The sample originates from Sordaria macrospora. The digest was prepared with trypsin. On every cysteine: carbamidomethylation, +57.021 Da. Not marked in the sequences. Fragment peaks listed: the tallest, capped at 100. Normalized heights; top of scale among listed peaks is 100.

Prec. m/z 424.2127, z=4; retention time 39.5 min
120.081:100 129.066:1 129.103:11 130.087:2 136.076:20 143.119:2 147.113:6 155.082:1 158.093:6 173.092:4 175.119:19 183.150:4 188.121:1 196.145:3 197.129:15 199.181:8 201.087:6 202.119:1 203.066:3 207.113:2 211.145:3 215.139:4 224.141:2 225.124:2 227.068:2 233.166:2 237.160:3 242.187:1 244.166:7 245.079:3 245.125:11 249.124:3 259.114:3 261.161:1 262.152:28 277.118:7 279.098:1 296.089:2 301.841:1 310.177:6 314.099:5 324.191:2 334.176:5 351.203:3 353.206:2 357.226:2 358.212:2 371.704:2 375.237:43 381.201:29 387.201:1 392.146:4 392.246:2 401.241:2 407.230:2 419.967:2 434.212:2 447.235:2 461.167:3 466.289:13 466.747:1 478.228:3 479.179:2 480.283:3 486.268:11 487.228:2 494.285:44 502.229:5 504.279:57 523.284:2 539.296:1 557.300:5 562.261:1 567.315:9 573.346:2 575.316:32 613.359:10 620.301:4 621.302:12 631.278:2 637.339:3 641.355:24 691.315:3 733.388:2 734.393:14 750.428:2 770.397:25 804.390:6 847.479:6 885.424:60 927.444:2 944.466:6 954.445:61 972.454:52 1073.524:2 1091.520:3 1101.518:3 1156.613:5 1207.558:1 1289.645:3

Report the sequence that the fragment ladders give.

Precursor: m/z 424.2127; charge: 4+; neutral mass: 1692.822 Da.

y series, read from the C-terminus, beginning at water plus a proton (19.018):
y1 175.119: +156.101 = R
y2 262.152: +87.033 = S
y3 375.237: +113.085 = L/I
y4 504.279: +129.042 = E
y5 575.316: +71.037 = A
Last y -> MH+ (whole peptide): 1118.51 = an unresolved gap

b ladder (N-terminus first), start = proton (1.007):
b ion 381.201: +380.194 = an unresolved gap
b ion 494.285: +113.084 = L/I
b ion 641.355: +147.070 = F
b ion 770.397: +129.042 = E
b ion 885.424: +115.027 = D
b ion 972.454: +87.030 = S

From b 972.454, y 575.316 and the neutral mass: 147.07 = F

From these steps alone: <gap 380.194>LFEDSFAELSR. L = Leu or Ile.

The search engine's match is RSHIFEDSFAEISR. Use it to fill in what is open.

The gap of 380.194 is RSH, calculated 380.192.
Peptide mass: 1692.822 Da (calculated).

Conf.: 0.99
What each peak is:
mz,ion
120.081,F immonium
954.445,b8-H2O
885.424,b7
504.279,y4
972.454,b8
494.285,b4
375.237,y3
575.316,y5
381.201,b3
262.152,y2
770.397,b6
641.355,b5
175.119,y1
466.289,a4
486.268,y4-H2O
245.125,y2-NH3
613.359,a5
277.118,int FE
201.087,int AE
158.093,y1-NH3
944.466,a8
557.300,y5-H2O
173.092,int AE-CO
392.146,int FED
1101.518,b9-H2O
245.079,int ED
478.228,b12 3+
203.066,int DS
249.124,int FE-CO
357.226,y3-H2O
479.179,int FEDS
353.206,a3
358.212,y3-NH3
227.068,int ED-H2O
233.166,int IF-CO
434.212,b7-H2O 2+
188.121,y3 2+
261.161,int IF
Apparently also in the isolation window: QLYDELKLEDHYK/4 at m/z 424.22, with y1 147.113, y2 310.177, y3 447.235, y4 562.261, y6 804.390, y10 1289.645